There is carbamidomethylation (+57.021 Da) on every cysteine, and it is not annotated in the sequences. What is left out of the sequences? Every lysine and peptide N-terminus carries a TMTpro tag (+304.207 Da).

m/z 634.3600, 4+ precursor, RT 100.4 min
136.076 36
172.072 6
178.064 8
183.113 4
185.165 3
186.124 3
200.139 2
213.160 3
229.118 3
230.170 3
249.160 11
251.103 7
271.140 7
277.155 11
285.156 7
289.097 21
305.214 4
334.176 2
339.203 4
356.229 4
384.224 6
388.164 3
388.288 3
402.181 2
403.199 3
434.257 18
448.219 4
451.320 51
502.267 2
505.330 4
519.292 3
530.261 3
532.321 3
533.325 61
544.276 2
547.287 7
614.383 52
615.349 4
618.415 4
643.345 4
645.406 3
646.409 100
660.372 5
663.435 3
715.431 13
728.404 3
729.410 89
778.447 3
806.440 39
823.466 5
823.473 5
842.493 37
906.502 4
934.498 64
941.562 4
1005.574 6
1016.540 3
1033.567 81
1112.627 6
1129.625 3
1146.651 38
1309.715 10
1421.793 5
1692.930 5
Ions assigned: 451.320 y1 +K, 614.383 y2 +Y, 729.410 y3 +D, 842.493 y4 +I, 941.562 y5 +V, 1112.627 y7 +GN, 434.257 b1 +E, 533.325 b2 +V, 646.409 b3 +I, 806.440 b4 +C, 934.498 b5 +Q, 1033.567 b6 +V, 1146.651 b7 +L, 1309.715 b8 +Y, 1692.930 b12, 1016.540 b6-NH3, 1129.625 b7-NH3, 505.330 a2, 618.415 a3, 778.447 a4, 906.502 a5, 1005.574 a6, 172.072 internal-GN, 185.165 internal-VI-CO, 213.160 internal-VI, 229.118 internal-ID, 249.160 internal-LY-CO, 271.140 internal-GNV, 277.155 internal-LY, 285.156 internal-LGN, 289.097 internal-CQ, 334.176 internal-YLG, 384.224 internal-LGNV, 388.164 internal-CQV, 402.181 internal-ICQ, 448.219 internal-YLGN, 136.076 Y immonium, 305.214 whole tag
Top hit: EVICQVLYLGNVIDYK
Certainty: confident
Formula: C104[13C]14H190N22[15N]4O32S | Precursor mass error: -0.1 ppm | Share of listed intensity explained: 88% | Cleavages seen: 14 of 15 | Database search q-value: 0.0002 | Protein match: OX-2 membrane glycoprotein (Cd200, P04218) | Species: Rattus norvegicus | Neutral mass: 2533.411 Da | Order taken from the database: G10-N11

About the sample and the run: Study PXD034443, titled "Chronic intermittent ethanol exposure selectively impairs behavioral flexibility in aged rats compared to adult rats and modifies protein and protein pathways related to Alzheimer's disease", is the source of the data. The sample under study is from Rattus norvegicus. Conditions of this sample: material: hippocampus; time: young adult (8 weeks old at start); tmt mix: ethanol gavage and water gavage rats; fraction: 16. Digestion protease: trypsin. Spectra were acquired on Q Exactive HF.